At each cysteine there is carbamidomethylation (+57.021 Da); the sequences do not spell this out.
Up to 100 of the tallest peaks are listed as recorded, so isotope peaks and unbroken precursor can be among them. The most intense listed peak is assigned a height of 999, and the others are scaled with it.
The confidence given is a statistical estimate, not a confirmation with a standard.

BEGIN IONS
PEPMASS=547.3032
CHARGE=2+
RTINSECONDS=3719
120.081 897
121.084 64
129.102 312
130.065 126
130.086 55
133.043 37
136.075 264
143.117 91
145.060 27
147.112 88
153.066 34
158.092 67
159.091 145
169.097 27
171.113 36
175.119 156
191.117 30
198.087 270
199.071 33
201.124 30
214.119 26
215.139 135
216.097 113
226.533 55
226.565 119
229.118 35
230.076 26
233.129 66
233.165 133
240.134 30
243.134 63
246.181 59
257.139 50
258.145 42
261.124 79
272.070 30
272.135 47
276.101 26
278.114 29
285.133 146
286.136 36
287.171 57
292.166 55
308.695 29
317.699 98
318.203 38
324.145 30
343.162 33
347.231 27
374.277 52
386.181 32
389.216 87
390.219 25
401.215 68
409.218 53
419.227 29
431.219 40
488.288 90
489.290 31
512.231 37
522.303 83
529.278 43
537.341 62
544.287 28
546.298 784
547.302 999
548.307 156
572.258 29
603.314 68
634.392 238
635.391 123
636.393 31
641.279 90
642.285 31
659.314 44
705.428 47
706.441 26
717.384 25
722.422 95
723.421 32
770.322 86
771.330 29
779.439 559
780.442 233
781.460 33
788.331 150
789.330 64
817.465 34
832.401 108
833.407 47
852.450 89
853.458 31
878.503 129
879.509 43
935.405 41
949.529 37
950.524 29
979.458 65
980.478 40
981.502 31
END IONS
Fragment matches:
y1 175.119
y3 409.218
y4 522.303
y6 722.422
y7 779.439
y8 878.503
b2 145.060
b3 216.097
y1-NH3 158.092
b3-H2O 198.087
precursor++ 547.302
internal SAV-H2O 240.134
internal SAV 258.145
immonium Y 136.075
y6 M+1 723.421
y7 M+1 780.442
y8 M+1 879.509
Best candidate: GSAVGSLLAYR - 99%
PTMs: none | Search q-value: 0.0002 | Protein: DNA-directed DNA polymerase (Ferpe_1094, H9UCF6) | Position in protein: 206-216 | Protein's organism: Fervidobacterium pennivorans | Order not fixed by the main ion series: G1-S2, S6-L7, A9-Y10

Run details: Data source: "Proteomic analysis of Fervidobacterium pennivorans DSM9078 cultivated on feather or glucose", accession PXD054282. The sample originates from Fervidobacterium pennivorans DSM 9078. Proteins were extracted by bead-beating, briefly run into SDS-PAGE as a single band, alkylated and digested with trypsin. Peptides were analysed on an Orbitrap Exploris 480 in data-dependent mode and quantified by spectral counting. Proteolysis: trypsin. Which instrument? Orbitrap Exploris 480.